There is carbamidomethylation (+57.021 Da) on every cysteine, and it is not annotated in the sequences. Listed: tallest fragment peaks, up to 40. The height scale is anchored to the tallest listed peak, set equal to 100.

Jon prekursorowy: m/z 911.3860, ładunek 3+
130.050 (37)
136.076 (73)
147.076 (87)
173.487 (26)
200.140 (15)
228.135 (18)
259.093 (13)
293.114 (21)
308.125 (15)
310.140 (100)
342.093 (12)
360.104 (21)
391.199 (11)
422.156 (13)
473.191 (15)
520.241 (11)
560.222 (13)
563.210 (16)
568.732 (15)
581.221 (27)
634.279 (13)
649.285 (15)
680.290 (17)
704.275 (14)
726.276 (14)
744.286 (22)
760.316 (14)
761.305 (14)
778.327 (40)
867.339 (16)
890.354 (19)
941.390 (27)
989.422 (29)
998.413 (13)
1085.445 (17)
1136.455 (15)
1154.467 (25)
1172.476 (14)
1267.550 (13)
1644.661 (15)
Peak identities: {"130.050": "y1-NH3", "136.076": "immonium Y", "147.076": "y1", "200.140": "a2", "228.135": "b2", "259.093": "internal-EE", "293.114": "y2-NH3", "308.125": "internal-YGS", "310.140": "y2", "342.093": "internal-EDD-H2O", "360.104": "internal-EDD", "391.199": "b3", "422.156": "internal-YEE", "473.191": "internal-LEDD", "520.241": "b4", "649.285": "b5", "760.316": "b6-H2O", "761.305": "b6-NH3", "778.327": "b6", "890.354": "y8", "941.390": "b7", "989.422": "y9", "998.413": "b8", "1085.445": "b9", "1154.467": "b10-H2O", "1172.476": "b10", "1267.550": "b11-H2O", "1644.661": "b14"}
Rank 1: QVYEEEYGSSLEDDVVGDTSGYYQ
Certainty: 99%
Modifications: none | Theoretical neutral mass: 2731.1297 Da | Mass error: +2.4 ppm | Share of listed intensity explained: 77% | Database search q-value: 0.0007 | Protein match: Annexin A5 (ANXA5, P08758) | Position in protein: 127-150 | Protein's organism: Homo sapiens | Precursor neutral mass: 2731.136 Da | Residues the ladder does not order: Q1-V2, L11-D14, G17-Y22

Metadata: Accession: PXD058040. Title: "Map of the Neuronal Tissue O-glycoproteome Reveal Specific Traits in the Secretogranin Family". In terms of species, the sample is from Homo sapiens. Digested with trypsin. Spectra were acquired by HCD fragmentation; the instrument was Orbitrap Fusion.